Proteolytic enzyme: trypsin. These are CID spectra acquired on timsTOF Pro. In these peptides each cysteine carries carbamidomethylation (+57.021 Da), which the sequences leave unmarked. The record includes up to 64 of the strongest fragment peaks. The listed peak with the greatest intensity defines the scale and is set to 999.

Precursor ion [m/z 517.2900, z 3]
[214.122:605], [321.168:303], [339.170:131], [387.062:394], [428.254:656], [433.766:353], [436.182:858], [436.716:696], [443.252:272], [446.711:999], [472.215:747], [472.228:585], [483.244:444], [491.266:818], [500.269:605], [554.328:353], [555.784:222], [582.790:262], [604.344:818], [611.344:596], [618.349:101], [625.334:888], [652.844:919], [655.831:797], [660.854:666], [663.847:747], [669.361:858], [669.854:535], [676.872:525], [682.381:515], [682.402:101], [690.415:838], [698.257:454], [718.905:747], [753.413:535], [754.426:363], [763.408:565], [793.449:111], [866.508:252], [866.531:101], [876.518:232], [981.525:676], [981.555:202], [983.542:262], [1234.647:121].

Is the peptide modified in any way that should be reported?
Modifications to report: none.

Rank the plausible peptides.
IVNLEDLAAGHNKR (prob. 0.99)

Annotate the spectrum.
491.266 y9++, 554.328 y4, 555.784 y10++, 611.344 y5, 669.361 y12++, 682.381 y6, 753.413 y7, 866.508 y8, 981.525 y9

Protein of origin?
Signal recognition particle subunit SRP54 2 (SRP-54B, P49966), residues 59 to 72 (not unique: other genes encoding it, 5).

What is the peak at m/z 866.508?
The identity of the m/z 866.508 peak is y8: the last 8 residues (LAAGHNKR), charge 1+.

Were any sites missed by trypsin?
No cut occurred after K13, so the count is 1.

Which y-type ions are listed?
y4, y5, y6, y7, y8, y9, y10 and y12.